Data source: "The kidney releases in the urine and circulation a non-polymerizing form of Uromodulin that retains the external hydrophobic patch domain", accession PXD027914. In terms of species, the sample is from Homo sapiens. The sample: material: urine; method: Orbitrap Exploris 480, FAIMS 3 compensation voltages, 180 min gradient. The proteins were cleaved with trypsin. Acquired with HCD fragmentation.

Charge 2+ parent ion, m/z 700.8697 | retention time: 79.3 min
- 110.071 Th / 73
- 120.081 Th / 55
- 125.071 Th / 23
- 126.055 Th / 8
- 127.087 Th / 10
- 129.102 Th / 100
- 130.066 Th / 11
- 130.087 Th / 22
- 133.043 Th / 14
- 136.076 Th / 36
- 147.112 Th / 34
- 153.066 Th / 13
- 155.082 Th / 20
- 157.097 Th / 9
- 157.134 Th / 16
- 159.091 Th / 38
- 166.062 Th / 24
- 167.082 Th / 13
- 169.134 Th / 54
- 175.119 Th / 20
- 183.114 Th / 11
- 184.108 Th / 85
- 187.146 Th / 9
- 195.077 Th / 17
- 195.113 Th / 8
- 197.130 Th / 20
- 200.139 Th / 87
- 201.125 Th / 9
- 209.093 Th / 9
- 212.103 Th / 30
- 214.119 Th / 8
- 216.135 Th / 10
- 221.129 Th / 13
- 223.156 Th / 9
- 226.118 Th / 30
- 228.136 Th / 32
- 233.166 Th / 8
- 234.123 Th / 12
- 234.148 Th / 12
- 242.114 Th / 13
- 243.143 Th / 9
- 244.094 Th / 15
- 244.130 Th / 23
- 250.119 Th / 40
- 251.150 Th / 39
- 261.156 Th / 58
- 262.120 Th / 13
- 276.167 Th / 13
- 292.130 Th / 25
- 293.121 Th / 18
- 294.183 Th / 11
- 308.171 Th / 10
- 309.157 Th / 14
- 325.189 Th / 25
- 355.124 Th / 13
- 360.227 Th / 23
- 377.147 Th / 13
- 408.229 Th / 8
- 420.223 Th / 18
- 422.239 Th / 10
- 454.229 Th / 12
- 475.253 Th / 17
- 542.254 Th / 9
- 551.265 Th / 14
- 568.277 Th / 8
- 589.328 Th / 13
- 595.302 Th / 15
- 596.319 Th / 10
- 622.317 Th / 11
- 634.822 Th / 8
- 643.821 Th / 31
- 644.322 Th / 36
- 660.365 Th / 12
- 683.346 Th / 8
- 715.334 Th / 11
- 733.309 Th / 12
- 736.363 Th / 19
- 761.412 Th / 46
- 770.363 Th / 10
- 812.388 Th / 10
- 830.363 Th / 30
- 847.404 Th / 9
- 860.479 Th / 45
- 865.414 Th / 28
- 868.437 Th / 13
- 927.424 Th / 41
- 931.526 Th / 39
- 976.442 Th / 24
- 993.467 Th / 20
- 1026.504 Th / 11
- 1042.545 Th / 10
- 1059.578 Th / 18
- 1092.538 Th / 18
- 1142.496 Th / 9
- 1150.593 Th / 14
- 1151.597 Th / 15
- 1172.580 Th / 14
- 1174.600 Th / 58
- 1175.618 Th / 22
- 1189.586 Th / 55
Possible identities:
1. LHGQDLFGIWSK [95%]
Modified residues: none
Elemental formula: C66H97N17O17
Calculated mass: 1399.7248 Da
Precursor mass error: +0.0 ppm
Backbone bonds with an ion: 8 of 11
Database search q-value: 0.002
Taxon: Homo sapiens
Measured neutral mass: 1399.725 Da
Cleavage: one end was not made by the enzyme
Stretches of unproven order: Q4-D5, L6-G8
Matched peaks:
m/z 110.071: imm(H)
m/z 120.081: imm(F)
m/z 129.102: y1-H2O+
m/z 130.087: y1-NH3+
m/z 147.112: y1+
m/z 159.091: imm(W)
m/z 216.135: y2-H2O+
m/z 223.156: a2+
m/z 234.148: y2+
m/z 251.150: b2+
m/z 308.171: b3+
m/z 420.223: y3+
m/z 551.265: b5+
m/z 644.322: y11++
m/z 868.437: b8+
m/z 1150.593: y10+
m/z 1151.597: y10+ 13C